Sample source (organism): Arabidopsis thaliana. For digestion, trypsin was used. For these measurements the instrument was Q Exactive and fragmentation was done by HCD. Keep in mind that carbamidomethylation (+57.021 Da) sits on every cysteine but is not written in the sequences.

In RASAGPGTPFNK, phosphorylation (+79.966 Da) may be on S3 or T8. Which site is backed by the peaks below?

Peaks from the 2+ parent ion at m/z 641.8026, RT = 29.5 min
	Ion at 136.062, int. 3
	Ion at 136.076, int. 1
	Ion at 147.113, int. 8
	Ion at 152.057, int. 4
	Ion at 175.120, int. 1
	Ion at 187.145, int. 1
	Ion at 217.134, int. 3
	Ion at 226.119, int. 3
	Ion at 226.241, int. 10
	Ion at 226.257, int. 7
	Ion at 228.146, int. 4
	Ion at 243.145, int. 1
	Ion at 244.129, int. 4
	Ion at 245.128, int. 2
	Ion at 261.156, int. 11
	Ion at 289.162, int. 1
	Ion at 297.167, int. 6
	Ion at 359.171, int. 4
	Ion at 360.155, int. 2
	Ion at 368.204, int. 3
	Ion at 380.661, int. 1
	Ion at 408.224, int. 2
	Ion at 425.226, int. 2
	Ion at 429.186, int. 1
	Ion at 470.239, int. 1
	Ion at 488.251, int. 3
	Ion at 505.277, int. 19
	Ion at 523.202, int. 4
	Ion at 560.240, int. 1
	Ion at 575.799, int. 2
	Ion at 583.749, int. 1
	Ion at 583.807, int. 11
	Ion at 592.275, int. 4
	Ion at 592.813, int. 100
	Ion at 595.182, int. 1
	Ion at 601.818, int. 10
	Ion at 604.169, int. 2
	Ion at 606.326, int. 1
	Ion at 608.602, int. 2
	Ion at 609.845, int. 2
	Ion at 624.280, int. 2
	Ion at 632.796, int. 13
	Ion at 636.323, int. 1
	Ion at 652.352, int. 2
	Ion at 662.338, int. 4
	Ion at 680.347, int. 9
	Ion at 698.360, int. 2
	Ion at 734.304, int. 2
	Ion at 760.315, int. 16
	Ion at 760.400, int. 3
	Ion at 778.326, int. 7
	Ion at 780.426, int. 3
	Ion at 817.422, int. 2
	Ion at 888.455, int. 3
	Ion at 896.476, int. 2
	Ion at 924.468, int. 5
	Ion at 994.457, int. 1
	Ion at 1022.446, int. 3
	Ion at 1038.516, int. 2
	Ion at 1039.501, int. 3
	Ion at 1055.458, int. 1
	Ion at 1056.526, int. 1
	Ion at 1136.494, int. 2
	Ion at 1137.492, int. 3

Putting the modification on S3 matches b5+ at 523.202, y7+ at 760.400 and y9+ at 888.455; putting it on T8 does not. The modification resides on S3; written in full, RAS[Phospho]AGPGTPFNK.

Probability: 99%
Ion assignments:
147.113  y1+
217.134  internal-PF-CO
226.119  internal-AGP
228.146  b2+
243.145  y2-H2O+
244.129  y2-NH3+
245.128  internal-PF
261.156  y2+
297.167  b3-H3PO4+
359.171  internal-PFN
368.204  b4-H3PO4+
380.661  b8-H2O++
408.224  y3+
425.226  b5-H3PO4+
429.186  b9-H2O++
488.251  y4-NH3+
505.277  y4+
523.202  b5+
560.240  b11-NH3++
592.813  prec-H3PO4++
606.326  y5+
632.796  prec-H2O++
680.347  b8-H3PO4+
760.315  b8-H2O+
760.400  y7+
778.326  b8+
817.422  y8+
888.455  y9+
924.468  b10-H3PO4+
994.457  a10+
1022.446  b10+
1038.516  b11-H3PO4+
1055.458  y10+
1136.494  b11+
1137.492  b11+ 13C